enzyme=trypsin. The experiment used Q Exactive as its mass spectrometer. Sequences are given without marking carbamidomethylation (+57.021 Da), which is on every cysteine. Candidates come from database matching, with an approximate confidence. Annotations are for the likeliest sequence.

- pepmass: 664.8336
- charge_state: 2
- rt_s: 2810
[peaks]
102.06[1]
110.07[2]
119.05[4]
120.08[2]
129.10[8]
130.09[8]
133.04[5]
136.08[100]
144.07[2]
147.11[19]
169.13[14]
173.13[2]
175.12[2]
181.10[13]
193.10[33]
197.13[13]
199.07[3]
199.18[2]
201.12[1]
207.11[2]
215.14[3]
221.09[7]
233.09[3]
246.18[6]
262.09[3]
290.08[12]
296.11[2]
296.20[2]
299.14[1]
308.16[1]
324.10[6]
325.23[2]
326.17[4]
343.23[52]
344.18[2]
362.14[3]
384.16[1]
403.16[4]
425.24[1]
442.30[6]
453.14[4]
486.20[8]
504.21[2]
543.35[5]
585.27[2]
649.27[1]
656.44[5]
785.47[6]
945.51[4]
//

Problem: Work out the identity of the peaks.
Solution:
m/z 147.11: y(1)
m/z 246.18: y(2)
m/z 343.23: y(3)
m/z 442.30: y(4)
m/z 543.35: y(5)
m/z 656.44: y(6)
m/z 785.47: y(7)
m/z 945.51: y(8)
m/z 221.09: b(2)
m/z 384.16: b(3)
m/z 129.10: y(1)-H2O
m/z 130.09: y(1)-NH3
m/z 325.23: y(3)-H2O
m/z 193.10: a(2)
m/z 169.13: VP-CO internal
m/z 173.13: TV-CO internal
m/z 197.13: VP internal
m/z 201.12: TV internal
m/z 215.14: IT internal
m/z 262.09: CE-CO internal
m/z 290.08: CE internal
m/z 296.11: YC-CO internal
m/z 296.20: VPV internal
m/z 324.10: YC internal
m/z 326.17: EIT-H2O internal
m/z 344.18: EIT internal
m/z 403.16: CEI internal
m/z 453.14: YCE internal
m/z 504.21: CEIT internal
m/z 102.06: imm. E
m/z 133.04: imm. C(cam)
m/z 136.08: imm. Y

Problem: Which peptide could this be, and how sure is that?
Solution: GYYCEITVPVK
How sure: very strong, 99%
Other possibilities: none